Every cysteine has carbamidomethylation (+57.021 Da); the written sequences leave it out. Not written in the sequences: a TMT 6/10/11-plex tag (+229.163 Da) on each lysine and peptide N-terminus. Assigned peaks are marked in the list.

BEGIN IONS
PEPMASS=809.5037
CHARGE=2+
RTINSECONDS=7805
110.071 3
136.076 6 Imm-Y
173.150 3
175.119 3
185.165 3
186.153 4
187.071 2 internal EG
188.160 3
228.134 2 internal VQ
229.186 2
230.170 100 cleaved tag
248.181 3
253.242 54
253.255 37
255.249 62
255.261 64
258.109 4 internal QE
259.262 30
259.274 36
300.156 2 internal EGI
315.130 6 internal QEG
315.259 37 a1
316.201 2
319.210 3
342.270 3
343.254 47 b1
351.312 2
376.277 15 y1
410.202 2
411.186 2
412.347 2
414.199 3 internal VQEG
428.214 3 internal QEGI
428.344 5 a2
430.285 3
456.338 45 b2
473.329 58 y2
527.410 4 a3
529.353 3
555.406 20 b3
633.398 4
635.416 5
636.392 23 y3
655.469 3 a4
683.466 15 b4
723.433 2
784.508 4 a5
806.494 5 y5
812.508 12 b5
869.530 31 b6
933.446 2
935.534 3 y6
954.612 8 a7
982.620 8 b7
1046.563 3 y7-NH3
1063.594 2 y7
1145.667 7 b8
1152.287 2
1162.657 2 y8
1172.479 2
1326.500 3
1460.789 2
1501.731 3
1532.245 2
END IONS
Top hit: ILVQEGIYPK
Confidence: confident, 99%
Modifications: only the fixed ones
Chemical formula: C71[13C]8H130N14[15N]2O19
Theoretical neutral mass: 1616.9907 Da
Intensity explained: 58%
Bond coverage: 9 of 9
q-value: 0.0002
Species: Mytilus galloprovincialis
Measured neutral mass: 1616.993 Da

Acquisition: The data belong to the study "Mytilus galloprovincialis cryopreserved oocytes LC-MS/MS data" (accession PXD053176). This one is from Mytilus galloprovincialis. Experimental condition: material: oocytes; multiplexed conditions: seawater control, DMSO 1.5 M, ethylene glycol 1.5 M, each cryoprotectant with flash freezing or monitored slow freezing; fraction: 6. Proteolysis: trypsin. Instrument = LTQ Orbitrap Elite.